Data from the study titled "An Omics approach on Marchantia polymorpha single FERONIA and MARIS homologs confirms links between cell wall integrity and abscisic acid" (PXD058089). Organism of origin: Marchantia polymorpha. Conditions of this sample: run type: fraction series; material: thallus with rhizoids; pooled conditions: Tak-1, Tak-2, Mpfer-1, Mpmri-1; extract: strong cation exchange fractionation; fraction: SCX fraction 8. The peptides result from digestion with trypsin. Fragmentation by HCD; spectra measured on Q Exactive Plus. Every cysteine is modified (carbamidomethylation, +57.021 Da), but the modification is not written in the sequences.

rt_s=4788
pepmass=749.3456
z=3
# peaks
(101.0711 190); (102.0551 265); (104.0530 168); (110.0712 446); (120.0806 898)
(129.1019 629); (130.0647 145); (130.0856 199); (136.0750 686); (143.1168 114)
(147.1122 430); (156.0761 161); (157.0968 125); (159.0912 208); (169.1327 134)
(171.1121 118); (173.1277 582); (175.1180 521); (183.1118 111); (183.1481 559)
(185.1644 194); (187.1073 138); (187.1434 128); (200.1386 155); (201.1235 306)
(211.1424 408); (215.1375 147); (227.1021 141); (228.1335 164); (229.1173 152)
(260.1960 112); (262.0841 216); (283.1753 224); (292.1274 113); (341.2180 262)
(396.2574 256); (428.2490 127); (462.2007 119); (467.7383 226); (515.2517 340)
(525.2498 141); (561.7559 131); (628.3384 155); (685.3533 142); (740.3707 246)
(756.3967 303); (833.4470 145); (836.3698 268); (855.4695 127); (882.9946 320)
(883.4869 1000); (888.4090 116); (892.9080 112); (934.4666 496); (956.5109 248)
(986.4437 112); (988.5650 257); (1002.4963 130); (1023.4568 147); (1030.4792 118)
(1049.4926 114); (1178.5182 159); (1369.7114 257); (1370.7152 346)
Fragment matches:
102.0551 → imm. E
104.0530 → imm. M
120.0806 → imm. F
173.1277 → a2+
175.1180 → y1+
183.1118 → b2-H2O+
201.1235 → b2+
462.2007 → b4+
467.7383 → y8++
525.2498 → y9++
836.3698 → y14++
892.9080 → y15++
934.4666 → y8+
1023.4568 → y17++
1049.4926 → y9+
First choice: SLNM[+15.9949]LSCFVEDPNSDAFKR (90%)
Molecular formula: C95H148N26O33S2; Matched intensity: 28%; Bond coverage: 6 of 18; Order not fixed by the main ion series: S1-L2, N3-M4, S6-E10, P12-K18